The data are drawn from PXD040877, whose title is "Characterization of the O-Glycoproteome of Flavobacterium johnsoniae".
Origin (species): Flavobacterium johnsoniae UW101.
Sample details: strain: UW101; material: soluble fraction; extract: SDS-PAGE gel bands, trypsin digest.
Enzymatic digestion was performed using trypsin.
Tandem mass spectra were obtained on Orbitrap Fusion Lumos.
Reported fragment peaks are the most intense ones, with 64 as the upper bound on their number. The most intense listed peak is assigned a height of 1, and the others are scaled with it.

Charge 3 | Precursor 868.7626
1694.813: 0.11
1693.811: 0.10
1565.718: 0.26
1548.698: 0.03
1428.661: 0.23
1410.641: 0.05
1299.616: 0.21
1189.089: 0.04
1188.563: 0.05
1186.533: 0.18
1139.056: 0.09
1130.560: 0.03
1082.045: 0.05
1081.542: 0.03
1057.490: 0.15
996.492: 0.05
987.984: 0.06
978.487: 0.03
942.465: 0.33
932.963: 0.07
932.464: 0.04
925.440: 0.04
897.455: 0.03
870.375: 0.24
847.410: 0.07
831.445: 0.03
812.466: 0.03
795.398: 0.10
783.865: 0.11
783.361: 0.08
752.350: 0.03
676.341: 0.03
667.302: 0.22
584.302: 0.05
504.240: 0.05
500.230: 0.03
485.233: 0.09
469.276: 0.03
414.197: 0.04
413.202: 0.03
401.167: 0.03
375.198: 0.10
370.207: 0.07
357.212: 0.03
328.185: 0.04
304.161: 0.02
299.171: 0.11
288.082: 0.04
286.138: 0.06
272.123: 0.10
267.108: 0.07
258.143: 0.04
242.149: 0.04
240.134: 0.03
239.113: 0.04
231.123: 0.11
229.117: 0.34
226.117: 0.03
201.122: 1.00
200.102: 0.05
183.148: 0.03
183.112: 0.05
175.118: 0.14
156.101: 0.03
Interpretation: DIVDGIQAVKHEIEDFKYEAER - very high, 99%
Calculated monoisotopic mass: 2603.2867 Da
Precursor mass error: -8.0 ppm
Protein: Chaperone protein ClpB (clpB, A5FED1)
Location: 462-483
Neutral mass: 2603.266 Da
Peak annotations:
1694.813: 0.11 "y13+i"
1693.811: 0.10 "y13"
1565.718: 0.26 "y12"
1548.698: 0.03 "y12-NH3"
1428.661: 0.23 "y11"
1410.641: 0.05 "y11-H2O"
1299.616: 0.21 "y10"
1189.089: 0.04 "none"
1188.563: 0.05 "none"
1186.533: 0.18 "y9"
1139.056: 0.09 "y19²⁺"
1130.560: 0.03 "none"
1082.045: 0.05 "y18²⁺+i"
1081.542: 0.03 "y18²⁺"
1057.490: 0.15 "y8"
996.492: 0.05 "y16²⁺"
987.984: 0.06 "y16-NH3²⁺"
978.487: 0.03 "none"
942.465: 0.33 "y7"
932.963: 0.07 "y15²⁺+i"
932.464: 0.04 "y15²⁺"
925.440: 0.04 "y7-NH3"
897.455: 0.03 "none"
870.375: 0.24 "none"
847.410: 0.07 "y13²⁺"
831.445: 0.03 "none"
812.466: 0.03 "none"
795.398: 0.10 "y6"
783.865: 0.11 "y12²⁺+i"
783.361: 0.08 "y12²⁺"
752.350: 0.03 "none"
676.341: 0.03 "none"
667.302: 0.22 "y5"
584.302: 0.05 "none"
504.240: 0.05 "y4"
500.230: 0.03 "b5"
485.233: 0.09 "none"
469.276: 0.03 "none"
414.197: 0.04 "int DGIQ"
413.202: 0.03 "none"
401.167: 0.03 "none"
375.198: 0.10 "y3"
370.207: 0.07 "int GIQA"
357.212: 0.03 "none"
328.185: 0.04 "b3"
304.161: 0.02 "y2"
299.171: 0.11 "int GIQ"
288.082: 0.04 "none"
286.138: 0.06 "int DGI"
272.123: 0.10 "int VDG"
267.108: 0.07 "int HE"
258.143: 0.04 "none"
242.149: 0.04 "int IQ"
240.134: 0.03 "none"
239.113: 0.04 "int HE-CO"
231.123: 0.11 "none"
229.117: 0.34 "b2"
226.117: 0.03 "none"
201.122: 1.00 "a2"
200.102: 0.05 "int QA"
183.148: 0.03 "none"
183.112: 0.05 "none"
175.118: 0.14 "y1"
156.101: 0.03 "none"